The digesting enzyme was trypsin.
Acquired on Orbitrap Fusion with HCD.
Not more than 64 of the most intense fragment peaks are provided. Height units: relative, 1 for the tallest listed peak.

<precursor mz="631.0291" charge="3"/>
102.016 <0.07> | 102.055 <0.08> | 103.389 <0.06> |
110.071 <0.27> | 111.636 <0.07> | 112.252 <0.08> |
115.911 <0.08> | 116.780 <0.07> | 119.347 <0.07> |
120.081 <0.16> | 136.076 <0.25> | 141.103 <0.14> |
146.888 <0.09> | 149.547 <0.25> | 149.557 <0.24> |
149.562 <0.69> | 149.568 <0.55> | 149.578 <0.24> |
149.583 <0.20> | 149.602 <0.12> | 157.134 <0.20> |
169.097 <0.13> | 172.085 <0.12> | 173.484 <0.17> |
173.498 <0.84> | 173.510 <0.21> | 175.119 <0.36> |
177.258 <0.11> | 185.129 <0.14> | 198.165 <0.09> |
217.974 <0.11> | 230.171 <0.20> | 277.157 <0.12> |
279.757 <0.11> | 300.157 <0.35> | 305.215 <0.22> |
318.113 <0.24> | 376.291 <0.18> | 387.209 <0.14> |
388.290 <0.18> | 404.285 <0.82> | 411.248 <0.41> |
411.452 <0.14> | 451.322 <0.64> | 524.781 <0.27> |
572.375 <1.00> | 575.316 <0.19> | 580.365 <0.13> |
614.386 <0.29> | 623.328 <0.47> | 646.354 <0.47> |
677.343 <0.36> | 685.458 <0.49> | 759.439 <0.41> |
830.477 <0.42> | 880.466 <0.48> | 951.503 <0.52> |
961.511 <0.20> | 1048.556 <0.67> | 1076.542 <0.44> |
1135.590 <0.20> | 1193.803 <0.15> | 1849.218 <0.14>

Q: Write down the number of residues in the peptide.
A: Number of residues: 16.

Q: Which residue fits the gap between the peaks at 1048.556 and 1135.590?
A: The step is 87.034; serine (S) has residue mass 87.032 and matches it.

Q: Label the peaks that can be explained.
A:
* 175.119 = y1
* 411.248 = y3
* 623.328 = y5
* 880.466 = y8
* 951.503 = y9
* 1048.556 = y10
* 524.781 = y10^2
* 1135.590 = y11
* 404.285 = b1
* 572.375 = b3
* 685.458 = b4
* 376.291 = a1
* 110.071 = immonium H
* 305.215 = intact tag

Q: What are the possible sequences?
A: (+304.21)-VPALASPAGSLPDHVR 0.99

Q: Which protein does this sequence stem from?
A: DNA (cytosine-5)-methyltransferase 1 (Dnmt1, P13864), residues 10 to 25.

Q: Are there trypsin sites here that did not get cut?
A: There are none.

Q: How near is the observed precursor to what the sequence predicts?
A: Calc. m/z 631.0289, error +0.4 ppm.

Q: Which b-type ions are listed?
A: b1, b3 and b4.